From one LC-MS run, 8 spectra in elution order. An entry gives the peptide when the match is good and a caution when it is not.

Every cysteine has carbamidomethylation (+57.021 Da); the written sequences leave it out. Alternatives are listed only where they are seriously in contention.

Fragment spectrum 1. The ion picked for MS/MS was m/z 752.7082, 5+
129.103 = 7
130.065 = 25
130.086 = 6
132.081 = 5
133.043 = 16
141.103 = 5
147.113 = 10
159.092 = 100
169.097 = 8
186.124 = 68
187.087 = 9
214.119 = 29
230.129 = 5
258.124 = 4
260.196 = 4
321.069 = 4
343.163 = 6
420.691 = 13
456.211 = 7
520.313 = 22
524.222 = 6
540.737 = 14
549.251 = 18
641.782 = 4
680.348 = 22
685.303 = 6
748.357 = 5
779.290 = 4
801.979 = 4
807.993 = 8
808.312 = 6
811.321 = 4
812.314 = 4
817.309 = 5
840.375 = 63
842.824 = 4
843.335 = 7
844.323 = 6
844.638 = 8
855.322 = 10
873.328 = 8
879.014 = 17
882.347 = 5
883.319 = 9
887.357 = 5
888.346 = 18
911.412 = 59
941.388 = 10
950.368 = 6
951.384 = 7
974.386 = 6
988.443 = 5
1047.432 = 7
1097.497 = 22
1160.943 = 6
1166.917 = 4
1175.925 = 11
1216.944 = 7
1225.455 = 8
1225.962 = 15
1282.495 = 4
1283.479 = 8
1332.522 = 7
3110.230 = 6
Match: NVECGEGHFCHDNQTCCKDSAGVWACCPYLK
ID confidence: 90%
Alternatives: none close
Source protein: Progranulin (Grn, P28798)
Protein positions: 514-544
Assigned peaks:
- Imm-W, 159.09
- a2, 186.12
- y6, 840.38
- y7, 911.41
- b2, 214.12
- y8, 1097.50
- y4, 520.31
- y5, 680.35
- b23+++, 888.35
- y8++, 549.25
- Imm-C(cam), 133.04
- y8-NH3++, 540.74
- y6++, 420.69
- y1, 147.11
- b22+++, 855.32
- y7++, 456.21
- y1-H2O, 129.10
- b3, 343.16
- b24+++, 950.37
- y1-NH3, 130.09
- int WA-CO, 230.13
- y2, 260.20
- b14++, 842.82
- int WA, 258.12
- int CC, 321.07

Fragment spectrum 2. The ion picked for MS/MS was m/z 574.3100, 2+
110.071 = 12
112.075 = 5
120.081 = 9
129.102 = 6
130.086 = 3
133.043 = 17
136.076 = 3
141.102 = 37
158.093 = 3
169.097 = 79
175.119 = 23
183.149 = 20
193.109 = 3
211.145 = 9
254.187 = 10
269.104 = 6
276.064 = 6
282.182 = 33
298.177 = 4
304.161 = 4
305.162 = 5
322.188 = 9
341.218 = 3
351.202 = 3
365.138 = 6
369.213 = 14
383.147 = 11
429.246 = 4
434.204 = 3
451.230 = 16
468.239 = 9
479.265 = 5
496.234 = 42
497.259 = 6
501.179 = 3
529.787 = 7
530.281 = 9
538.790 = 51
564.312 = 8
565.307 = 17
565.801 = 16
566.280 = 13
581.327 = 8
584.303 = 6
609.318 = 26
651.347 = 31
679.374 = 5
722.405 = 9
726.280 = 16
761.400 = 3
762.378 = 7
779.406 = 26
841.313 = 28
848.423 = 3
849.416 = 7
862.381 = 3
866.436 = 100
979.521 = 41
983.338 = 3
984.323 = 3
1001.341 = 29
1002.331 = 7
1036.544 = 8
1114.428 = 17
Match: APLSTGVM(+15.99)SLR
ID confidence: 75%
Alternatives: none close
Assigned peaks:
- y8, 866.44
- b2, 169.10
- y10++, 538.79
- y9, 979.52
- a2, 141.10
- b3, 282.18
- y7, 779.41
- y1, 175.12
- int PL-CO, 183.15
- parent-H2O++, 565.31
- parent-NH3++, 565.80
- b4, 369.21
- a3, 254.19
- y10-NH3++, 530.28
- int PL, 211.15
- y10-H2O++, 529.79
- y8-NH3, 849.42
- y7-NH3, 762.38
- int PLS, 298.18
- y7-H2O, 761.40
- b4-H2O, 351.20
- y1-NH3, 158.09
- a4, 341.22
- y8-H2O, 848.42

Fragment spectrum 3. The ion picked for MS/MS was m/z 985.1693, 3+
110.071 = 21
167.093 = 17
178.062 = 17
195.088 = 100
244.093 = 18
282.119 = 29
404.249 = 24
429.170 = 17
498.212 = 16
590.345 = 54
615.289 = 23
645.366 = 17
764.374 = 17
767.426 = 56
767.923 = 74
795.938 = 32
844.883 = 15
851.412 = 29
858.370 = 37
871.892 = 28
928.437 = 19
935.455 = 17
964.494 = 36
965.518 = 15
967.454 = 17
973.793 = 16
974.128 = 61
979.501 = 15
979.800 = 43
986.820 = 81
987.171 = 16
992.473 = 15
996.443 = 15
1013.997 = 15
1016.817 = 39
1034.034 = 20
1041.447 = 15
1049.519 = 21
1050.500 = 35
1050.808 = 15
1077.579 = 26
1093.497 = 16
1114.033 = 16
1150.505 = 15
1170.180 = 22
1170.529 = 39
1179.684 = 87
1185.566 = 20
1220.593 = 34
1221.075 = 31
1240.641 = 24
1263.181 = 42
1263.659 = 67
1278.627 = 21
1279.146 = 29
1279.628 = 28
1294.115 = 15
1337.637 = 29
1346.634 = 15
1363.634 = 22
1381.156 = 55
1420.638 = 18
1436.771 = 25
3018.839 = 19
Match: GDAGQP(+15.99)GEKGPPGAQGPP(+15.99)GSPGPLGIAGLTGAR
ID confidence: 15%
Alternatives: GDAGQPGEKGPP(+15.99)GAQGPP(+15.99)GSPGPLGIAGLTGAR, 15%
Assigned peaks for the leading candidate:
- y13, 1179.68
- y17++ 13C, 767.92
- y17++, 767.43
- b32-H2O++, 1381.16
- y13++, 590.35
- y28++, 1263.18
- y18++, 795.94
- y16, 1436.77
- b15, 1363.63
- b16, 1420.64
- b3, 244.09
- y7, 645.37
- b5, 429.17
- parent-NH3+++, 979.50

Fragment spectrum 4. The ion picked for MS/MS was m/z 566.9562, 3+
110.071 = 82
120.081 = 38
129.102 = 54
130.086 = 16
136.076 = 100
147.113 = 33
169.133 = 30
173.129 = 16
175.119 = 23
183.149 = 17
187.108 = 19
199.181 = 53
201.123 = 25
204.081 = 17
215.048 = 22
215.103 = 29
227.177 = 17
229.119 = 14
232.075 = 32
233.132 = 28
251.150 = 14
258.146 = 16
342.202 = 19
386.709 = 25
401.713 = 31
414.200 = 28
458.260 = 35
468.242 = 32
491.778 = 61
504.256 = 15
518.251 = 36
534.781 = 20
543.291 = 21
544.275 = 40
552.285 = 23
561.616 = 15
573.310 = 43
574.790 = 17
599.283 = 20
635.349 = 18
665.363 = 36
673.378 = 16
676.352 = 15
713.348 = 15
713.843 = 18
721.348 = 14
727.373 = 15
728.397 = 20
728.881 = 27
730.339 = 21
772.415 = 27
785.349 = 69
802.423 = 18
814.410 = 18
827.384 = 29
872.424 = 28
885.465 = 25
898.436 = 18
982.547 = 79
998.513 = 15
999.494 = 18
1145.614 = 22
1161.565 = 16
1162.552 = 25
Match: EVLESILSPGEPGDQK isolated at M+1
ID confidence: 75%
Alternatives: none close
Assigned peaks:
- y1-H2O, 129.10
- y5, 544.28
- y1, 147.11
- y8, 827.38
- y8++, 414.20
- a2, 201.12
- y7, 730.34
- b3, 342.20
- y1-NH3, 130.09
- y2-NH3, 258.15
- b2, 229.12

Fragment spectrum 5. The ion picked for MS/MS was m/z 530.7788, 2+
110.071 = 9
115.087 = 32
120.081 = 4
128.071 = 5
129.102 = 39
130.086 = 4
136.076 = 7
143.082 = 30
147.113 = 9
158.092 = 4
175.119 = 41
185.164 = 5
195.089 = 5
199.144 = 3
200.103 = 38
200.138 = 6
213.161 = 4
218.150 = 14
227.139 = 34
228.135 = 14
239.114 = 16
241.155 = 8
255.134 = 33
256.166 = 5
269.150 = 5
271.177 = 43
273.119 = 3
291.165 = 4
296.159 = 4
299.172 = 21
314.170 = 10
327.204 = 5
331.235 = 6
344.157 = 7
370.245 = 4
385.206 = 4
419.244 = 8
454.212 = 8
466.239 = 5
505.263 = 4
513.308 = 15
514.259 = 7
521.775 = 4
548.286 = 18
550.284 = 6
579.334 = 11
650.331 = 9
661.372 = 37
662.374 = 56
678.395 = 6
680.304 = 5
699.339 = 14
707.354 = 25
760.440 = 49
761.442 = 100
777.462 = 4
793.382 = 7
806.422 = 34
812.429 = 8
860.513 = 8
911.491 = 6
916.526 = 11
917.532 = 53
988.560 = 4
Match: (+26.02)-VEVGPVCFK
ID confidence: 85%
Alternatives: none close
Source protein: Collagen alpha-2(I) chain (Col1a2, Q01149)
Protein positions: 1364-1372
Assigned peaks:
- y1-H2O, 129.10
- a2, 227.14
- y7, 806.42
- b2, 255.13
- y6, 707.35
- y5, 650.33
- y1, 147.11
- y3, 454.21
- Imm-F, 120.08
- y1-NH3, 130.09
- parent-H2O++, 521.78

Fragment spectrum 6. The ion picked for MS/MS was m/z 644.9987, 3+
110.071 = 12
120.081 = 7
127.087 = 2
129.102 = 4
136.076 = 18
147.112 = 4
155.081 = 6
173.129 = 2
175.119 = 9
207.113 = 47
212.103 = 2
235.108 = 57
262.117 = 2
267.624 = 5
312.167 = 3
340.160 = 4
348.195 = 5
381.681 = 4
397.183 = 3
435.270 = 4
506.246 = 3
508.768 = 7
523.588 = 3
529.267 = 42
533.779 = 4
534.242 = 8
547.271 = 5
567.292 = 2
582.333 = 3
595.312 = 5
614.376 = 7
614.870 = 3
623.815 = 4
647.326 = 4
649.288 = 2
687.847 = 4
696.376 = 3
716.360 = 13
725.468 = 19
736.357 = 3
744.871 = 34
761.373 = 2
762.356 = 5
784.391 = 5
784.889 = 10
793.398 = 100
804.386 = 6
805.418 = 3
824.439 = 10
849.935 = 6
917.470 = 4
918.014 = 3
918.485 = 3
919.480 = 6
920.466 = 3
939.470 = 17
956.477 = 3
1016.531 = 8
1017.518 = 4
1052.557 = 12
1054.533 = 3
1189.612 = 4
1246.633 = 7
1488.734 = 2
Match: AYLPGGGAGHLDQNFFLR
ID confidence: 99%
Alternatives: none close
Source protein: Microtubule-associated protein 1S (Map1s, Q8C052)
Protein positions: 867-884
Assigned peaks:
- y15++, 793.40
- b2, 235.11
- a2, 207.11
- y15+++, 529.27
- y14++, 744.87
- Imm-Y, 136.08
- y7, 939.47
- y13++, 716.36
- y8, 1052.56
- Imm-H, 110.07
- y6, 824.44
- y15-NH3++, 784.89
- y1, 175.12
- Imm-F, 120.08
- y10, 1246.63
- y16++, 849.94
- int PG, 155.08
- b3, 348.20
- y9++, 595.31
- y15-H2O++, 784.39
- y9, 1189.61
- y3, 435.27
- int PGGGA, 340.16
- y10++, 623.82
- y12++, 687.85
- y5, 696.38
- y14-NH3++, 736.36
- int PGGGAG, 397.18
- y4, 582.33
- int PGG, 212.10
- int NF, 262.12
- int PG-CO, 127.09
- y14, 1488.73

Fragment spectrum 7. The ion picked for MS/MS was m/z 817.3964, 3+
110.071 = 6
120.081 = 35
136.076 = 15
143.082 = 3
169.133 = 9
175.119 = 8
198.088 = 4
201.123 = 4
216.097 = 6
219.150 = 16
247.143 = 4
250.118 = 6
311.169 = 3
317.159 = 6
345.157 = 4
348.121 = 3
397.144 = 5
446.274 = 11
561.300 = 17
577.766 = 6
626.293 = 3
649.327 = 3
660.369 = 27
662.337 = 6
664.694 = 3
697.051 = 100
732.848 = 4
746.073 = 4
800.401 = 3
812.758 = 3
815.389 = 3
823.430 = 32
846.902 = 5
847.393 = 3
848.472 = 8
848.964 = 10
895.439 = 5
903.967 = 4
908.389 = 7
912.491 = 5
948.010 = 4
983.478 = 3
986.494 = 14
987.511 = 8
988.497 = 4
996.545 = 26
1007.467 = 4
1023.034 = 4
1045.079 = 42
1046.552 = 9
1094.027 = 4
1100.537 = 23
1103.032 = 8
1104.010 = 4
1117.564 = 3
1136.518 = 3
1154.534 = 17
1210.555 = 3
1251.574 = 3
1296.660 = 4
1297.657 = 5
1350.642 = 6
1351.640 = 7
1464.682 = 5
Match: FVD(-18.01)GLMIHSGDPVNYYVDTAVR
ID confidence: 80%
Alternatives: none close
Assigned peaks:
- Imm-F, 120.08
- y7, 823.43
- y6, 660.37
- y9, 1100.54
- b11, 1154.53
- y5, 561.30
- a2, 219.15
- Imm-Y, 136.08
- y8, 986.49
- y4, 446.27
- y1, 175.12
- b13 13C, 1351.64
- Imm-H, 110.07
- b11++, 577.77
- b13, 1350.64
- b14, 1464.68
- y15++, 846.90
- b8, 895.44
- y11 13C, 1297.66
- int HSGD, 397.14
- y11, 1296.66
- b2, 247.14
- b14++, 732.85
- y20-NH3++, 1094.03
- b11-H2O, 1136.52
- int PVN, 311.17
- b12++, 626.29
- b12, 1251.57

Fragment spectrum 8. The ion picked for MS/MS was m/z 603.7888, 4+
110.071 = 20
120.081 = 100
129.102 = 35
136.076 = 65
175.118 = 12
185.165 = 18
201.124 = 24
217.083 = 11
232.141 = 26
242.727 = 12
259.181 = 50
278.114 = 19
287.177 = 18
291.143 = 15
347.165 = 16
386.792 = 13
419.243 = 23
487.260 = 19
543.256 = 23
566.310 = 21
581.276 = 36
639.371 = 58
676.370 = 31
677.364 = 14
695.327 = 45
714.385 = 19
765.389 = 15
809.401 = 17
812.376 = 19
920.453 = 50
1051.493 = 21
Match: KVFSDVMEDLYNYINPHN(+0.98)GR
ID confidence: 90%
Alternatives: none close
Source protein: Ribonucleoside-diphosphate reductase large subunit (Rrm1, P07742)
Protein positions: 92-111
Assigned peaks:
- Imm-F, 120.08
- Imm-Y, 136.08
- y6, 695.33
- y5, 581.28
- b6, 676.37
- y2, 232.14
- y9++, 543.26
- b9, 1051.49
- Imm-H, 110.07
- int YN, 278.11
- y3, 347.17
- y5++, 291.14
- y1, 175.12

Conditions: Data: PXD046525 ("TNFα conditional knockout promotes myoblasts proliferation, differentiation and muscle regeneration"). Sampled organism(s): Mus musculus. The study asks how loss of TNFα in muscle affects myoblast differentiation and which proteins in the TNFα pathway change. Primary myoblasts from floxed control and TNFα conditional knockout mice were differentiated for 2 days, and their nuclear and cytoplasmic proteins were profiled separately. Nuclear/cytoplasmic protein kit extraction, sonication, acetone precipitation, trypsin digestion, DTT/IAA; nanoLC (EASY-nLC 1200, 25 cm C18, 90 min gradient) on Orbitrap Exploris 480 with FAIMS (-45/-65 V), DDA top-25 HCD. Recorded for this sample: material: primary myoblasts; genotype: floxed control (Tnf flox); time: 2 days differentiation; extract: nuclear protein fraction. For digestion, trypsin was used. Measured on Orbitrap Exploris 480 (HCD).